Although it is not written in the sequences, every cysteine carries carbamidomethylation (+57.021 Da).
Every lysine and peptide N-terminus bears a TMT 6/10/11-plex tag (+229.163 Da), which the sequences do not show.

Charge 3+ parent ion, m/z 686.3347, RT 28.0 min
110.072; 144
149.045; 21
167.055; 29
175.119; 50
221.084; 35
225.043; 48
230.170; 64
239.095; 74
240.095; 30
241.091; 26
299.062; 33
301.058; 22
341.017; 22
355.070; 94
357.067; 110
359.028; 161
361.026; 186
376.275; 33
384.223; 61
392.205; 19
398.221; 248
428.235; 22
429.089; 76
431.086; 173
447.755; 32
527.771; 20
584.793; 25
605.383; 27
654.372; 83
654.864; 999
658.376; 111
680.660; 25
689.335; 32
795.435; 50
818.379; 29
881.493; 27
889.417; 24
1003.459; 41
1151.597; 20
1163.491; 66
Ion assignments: 110.072 is immonium H; 175.119 is y(1); 230.170 is intact tag; 398.221 is b(4)²⁺; 447.755 is b(5)²⁺; 527.771 is b(6)²⁺; 584.793 is b(7)²⁺; 658.376 is b(3); 680.660 is prec-NH3³⁺; 689.335 is y(5); 795.435 is b(4); 818.379 is y(6); 889.417 is y(7); 1003.459 is y(8); 1163.491 is y(9)
Peptide matches:
1) LWEHVCNAETFHER (prob. 99%)
PTMs: only the fixed ones
Molecular formula: C88[13C]4H134N25[15N]O26S
Intensity explained: 28%
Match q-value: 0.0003
Measured neutral mass: 2055.982 Da
Specificity: one end was not made by the enzyme

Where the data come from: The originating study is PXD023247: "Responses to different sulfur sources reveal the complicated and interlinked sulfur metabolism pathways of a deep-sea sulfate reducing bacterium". The sample was obtained from Oceanidesulfovibrio marinus. Sample conditions: run type: fraction series; strain: CS1; material: cells. Proteolysis: trypsin. Measured on Q Exactive Plus (HCD).